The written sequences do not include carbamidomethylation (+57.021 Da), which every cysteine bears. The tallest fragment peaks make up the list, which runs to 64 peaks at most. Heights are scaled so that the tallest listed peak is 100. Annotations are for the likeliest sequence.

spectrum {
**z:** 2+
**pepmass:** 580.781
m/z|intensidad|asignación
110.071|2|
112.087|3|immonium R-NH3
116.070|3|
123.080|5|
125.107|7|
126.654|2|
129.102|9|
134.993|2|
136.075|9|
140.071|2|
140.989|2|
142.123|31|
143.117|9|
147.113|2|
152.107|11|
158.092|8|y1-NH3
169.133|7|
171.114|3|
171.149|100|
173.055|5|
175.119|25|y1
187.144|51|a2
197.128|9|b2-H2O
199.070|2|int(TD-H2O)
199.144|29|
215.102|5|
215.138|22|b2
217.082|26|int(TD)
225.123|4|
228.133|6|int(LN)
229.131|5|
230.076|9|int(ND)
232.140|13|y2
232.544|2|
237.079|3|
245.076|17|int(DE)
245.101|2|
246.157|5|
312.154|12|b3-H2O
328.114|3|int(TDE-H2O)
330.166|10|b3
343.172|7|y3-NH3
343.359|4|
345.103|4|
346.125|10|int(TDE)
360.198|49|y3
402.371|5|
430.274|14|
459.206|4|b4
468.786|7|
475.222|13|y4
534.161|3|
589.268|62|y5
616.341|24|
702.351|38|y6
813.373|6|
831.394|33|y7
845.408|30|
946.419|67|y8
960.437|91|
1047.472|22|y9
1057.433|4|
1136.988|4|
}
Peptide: LTDELNDQGR
Reliability: almost certain
Other possibilities: none
Mods: none | Matched intensity: 53% | Order not shown by the fragments: none

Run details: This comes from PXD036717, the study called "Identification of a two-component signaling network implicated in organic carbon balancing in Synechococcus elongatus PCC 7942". The biological material was derived from Synechococcus elongatus PCC 7942 = FACHB-805. Sample conditions: strain: PCC 7942; material: cells; genotype: sucrose export strain (CscB-SPS); extract: streptavidin-enriched biotinylated proteins; comparison: ManS-APEX2 bait versus parent strain without fusion. Digestion was done with trypsin. Instrument = Q Exactive. Fragments with a clear isotope pattern were recalculated as singly charged ions.